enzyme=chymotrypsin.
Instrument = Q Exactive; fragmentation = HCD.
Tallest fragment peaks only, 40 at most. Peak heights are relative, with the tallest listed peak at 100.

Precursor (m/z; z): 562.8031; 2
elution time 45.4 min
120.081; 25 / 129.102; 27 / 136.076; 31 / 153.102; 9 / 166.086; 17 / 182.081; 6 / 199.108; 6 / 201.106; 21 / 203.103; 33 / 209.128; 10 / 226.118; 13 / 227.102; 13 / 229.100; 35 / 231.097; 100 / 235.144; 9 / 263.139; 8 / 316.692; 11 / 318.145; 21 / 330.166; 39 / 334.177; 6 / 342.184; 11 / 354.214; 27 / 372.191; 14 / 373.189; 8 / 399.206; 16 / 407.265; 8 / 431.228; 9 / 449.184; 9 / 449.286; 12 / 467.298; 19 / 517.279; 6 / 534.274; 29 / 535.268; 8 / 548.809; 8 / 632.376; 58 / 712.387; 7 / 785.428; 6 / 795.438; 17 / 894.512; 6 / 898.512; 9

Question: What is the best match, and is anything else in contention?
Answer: TEVYPGAKLF - 0.99

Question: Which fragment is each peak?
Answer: 120.081 is imm. F | 136.076 is imm. Y | 166.086 is y1 | 203.103 is a2 | 226.118 is internal-PGA | 231.097 is b2 | 235.144 is internal-VY-CO | 263.139 is internal-VY | 316.692 is y6^2 | 318.145 is internal-YPG | 330.166 is b3 | 354.214 is internal-PGAK | 407.265 is y3 | 467.298 is internal-PGAKL | 632.376 is y6 | 795.438 is y7 | 894.512 is y8

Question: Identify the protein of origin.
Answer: Ribosome biogenesis protein BMS1 homolog (BMS1, Q14692), residues 208 to 217.

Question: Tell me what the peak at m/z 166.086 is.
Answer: m/z 166.086 is identified as y1, representing the last residue (F), charge 1+.

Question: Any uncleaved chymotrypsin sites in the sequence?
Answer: The missed-cleavage count is 1, with no cut after L9.

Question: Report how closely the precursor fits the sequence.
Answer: The error is +0.3 ppm, given a calculated m/z of 562.8030.